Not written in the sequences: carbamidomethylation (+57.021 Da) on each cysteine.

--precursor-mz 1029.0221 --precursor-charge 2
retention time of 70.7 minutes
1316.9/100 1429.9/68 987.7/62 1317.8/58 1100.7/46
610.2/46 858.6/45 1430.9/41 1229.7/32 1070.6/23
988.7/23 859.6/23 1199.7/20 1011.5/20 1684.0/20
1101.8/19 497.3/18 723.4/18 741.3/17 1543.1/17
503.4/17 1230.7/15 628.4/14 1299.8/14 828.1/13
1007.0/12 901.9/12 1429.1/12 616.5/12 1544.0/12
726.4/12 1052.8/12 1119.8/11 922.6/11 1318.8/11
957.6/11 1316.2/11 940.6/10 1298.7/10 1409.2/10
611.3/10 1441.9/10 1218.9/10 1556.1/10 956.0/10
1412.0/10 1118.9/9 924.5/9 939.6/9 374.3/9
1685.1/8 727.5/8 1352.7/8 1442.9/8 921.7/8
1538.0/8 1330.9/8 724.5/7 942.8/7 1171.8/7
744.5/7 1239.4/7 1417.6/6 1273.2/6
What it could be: {"EGAEQIISEIQ(+0.98)NQLQ(+0.98)NLK": 0.80, "EGAEQIISEIQ(+0.98)NQLQN(+0.98)LK": 0.10, "EGAEQIISEIQN(+0.98)QLQ(+0.98)NLK": 0.05}
Taxon: Bacillus subtilis | Measured neutral mass: 2056.030 Da
Fragment ions (best match):
* 1316.9 = y11
* 1429.9 = y12
* 987.7 = y8
* 1317.8 = y11 isotope
* 1100.7 = y9
* 610.2 = b6-H2O
* 858.6 = y7
* 1430.9 = y12 isotope
* 1229.7 = y10
* 1070.6 = b10
* 988.7 = y8 isotope
* 859.6 = y7 isotope
* 1199.7 = b11
* 1684.0 = b15
* 1101.8 = y9 isotope
* 497.3 = b5-H2O
* 723.4 = b7-H2O
* 741.3 = b7
* 1543.1 = y13
* 503.4 = y4
* 1230.7 = y10 isotope
* 628.4 = b6
* 1299.8 = y11-NH3
* 616.5 = y5
* 1544.0 = y13 isotope
* 957.6 = b9
* 940.6 = b9-NH3
* 1441.9 = b13
* 939.6 = b9-H2O
* 374.3 = y3
* 1685.1 = b15 isotope
* 1442.9 = b13 isotope
* 1538.0 = b14-NH3
* 1171.8 = a11
* 744.5 = y6

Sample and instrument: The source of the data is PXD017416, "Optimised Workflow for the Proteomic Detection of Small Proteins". This sample is of Bacillus subtilis subsp. subtilis str. 168 origin. Cells sonicated; optional small-protein enrichment on 8.5 nm pore styrene-divinylbenzene resin; TCEP/iodoacetamide; digestion with trypsin, Lys-C or Arg-C (RapiGest in main experiment); C18 tips; nanoLC C18 20 cm; top20 CID on Orbitrap Elite or top10 HCD on Q Exactive. Conditions of this sample: strain: 168 trp+; material: cells (intracellular proteins); extract: Lys-C digest; method: LTQ Orbitrap Elite, CID. Protein cleavage by trypsin. Fragmentation technique: CID. Fragment masses are of low resolution, good to about 0.5 m/z.